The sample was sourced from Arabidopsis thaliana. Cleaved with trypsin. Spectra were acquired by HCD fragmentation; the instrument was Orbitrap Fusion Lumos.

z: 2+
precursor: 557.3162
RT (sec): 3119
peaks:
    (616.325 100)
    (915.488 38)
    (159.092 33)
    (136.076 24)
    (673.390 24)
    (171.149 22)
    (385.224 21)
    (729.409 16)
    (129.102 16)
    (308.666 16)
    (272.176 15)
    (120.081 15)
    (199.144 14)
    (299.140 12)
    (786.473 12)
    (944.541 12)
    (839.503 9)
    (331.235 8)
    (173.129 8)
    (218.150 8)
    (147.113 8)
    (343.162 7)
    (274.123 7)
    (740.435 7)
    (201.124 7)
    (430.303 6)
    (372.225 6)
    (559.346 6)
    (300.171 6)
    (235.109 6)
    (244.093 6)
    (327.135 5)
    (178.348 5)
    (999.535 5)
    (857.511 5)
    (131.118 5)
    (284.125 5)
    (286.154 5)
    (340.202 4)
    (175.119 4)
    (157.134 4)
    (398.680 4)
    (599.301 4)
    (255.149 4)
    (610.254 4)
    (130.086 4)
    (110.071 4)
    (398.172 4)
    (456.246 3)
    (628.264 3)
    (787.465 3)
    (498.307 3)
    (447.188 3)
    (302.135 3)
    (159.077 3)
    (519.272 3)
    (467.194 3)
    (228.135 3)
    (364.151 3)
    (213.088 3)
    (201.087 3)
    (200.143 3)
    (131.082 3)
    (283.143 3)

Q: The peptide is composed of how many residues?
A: The peptide has 9 residues.

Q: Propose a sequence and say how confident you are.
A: VVWLPALC(+57.02)R
Conf.: 99%
Not ruled out: none in contention

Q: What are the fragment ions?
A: [(616.325, "y(5)"), (915.488, "y(7)"), (159.092, "W immonium"), (171.149, "a(2)"), (385.224, "b(3)"), (729.409, "y(6)"), (308.666, "y(5) 2+"), (272.176, "internal-WL-CO"), (199.144, "b(2)"), (274.123, "internal-LC(+57.02)"), (300.171, "internal-WL"), (286.154, "internal-VW"), (175.119, "y(1)"), (599.301, "y(5)-NH3"), (498.307, "b(4)"), (519.272, "y(4)")]